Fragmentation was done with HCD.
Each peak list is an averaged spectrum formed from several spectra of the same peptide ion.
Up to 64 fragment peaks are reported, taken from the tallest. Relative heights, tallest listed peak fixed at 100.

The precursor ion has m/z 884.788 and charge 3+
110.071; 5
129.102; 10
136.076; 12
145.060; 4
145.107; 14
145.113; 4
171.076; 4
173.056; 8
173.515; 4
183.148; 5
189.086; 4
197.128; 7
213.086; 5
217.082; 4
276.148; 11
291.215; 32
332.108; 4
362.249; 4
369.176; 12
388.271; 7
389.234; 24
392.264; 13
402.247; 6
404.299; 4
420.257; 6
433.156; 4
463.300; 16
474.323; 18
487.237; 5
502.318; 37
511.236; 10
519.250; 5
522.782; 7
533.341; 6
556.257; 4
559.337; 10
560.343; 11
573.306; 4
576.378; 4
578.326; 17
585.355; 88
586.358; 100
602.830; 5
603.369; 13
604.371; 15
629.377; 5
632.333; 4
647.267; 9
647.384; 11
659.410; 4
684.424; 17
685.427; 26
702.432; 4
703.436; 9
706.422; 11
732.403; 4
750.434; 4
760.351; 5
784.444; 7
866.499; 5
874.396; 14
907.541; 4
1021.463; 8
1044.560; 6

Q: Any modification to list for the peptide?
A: Yes, the peptide has an iTRAQ 4-plex tag on the N-terminus, carbamidomethylation on C4 and an iTRAQ 4-plex tag on K19.

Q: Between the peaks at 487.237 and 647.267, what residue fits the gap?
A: The separation is 160.030, consistent with cysteine (C) with carbamidomethylation at residue mass 160.031.

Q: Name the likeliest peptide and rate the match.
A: [+144.1021]-NNNC[+57.0215]LNFYPLLTPYHNIEK[+144.1021]
Confidence in the match: very strong, 99%

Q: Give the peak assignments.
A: 110.071 imm. H, 136.076 imm. Y, 145.107 intact tag, 291.215 y(1), 402.247 y(2)-H2O, 420.257 y(2), 487.237 b(3), 522.782 y(7)²⁺, 533.341 y(3), 573.306 y(8)²⁺, 629.377 y(4)-H2O, 647.267 b(4), 647.384 y(4), 760.351 b(5), 784.444 y(5), 874.396 b(6), 1021.463 b(7), 1044.560 y(7)

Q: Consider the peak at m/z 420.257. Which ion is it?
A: Ion y(2) is the peak at m/z 420.257: the last 2 residues (EK), charge 1+.